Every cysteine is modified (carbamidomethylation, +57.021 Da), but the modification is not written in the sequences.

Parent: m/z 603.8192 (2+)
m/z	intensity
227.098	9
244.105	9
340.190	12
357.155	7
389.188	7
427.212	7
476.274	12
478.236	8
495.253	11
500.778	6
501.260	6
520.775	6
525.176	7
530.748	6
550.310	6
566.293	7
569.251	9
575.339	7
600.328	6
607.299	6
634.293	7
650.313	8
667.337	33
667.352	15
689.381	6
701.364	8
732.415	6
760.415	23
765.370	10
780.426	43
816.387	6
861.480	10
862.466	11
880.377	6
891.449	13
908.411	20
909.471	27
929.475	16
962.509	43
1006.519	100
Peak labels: 495.25 = y4, 566.29 = y5 +A, 667.34 = y6 +T, 780.43 = y7 +L, 909.47 = y8 +E, 1006.52 = y9 +P, 427.21 = b4, 478.24 = y4-NH3, 650.31 = y6-NH3, 891.45 = y8-H2O
Match: LSPELTASFNK
Chance of being right: 0.99
Runners-up: none found
Chemical formula: C54H87N13O18; Calculated mass: 1205.6292 Da; Bond coverage: 6 of 10; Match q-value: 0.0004; Neutral mass: 1205.624 Da

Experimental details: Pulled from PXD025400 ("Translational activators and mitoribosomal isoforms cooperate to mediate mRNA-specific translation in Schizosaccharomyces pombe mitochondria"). The sample comes from Schizosaccharomyces pombe 927. Experimental condition: material: mitochondria; extract: anti-cMyc immunoprecipitate. Proteins were subjected to digestion with trypsin. Run on timsTOF Pro.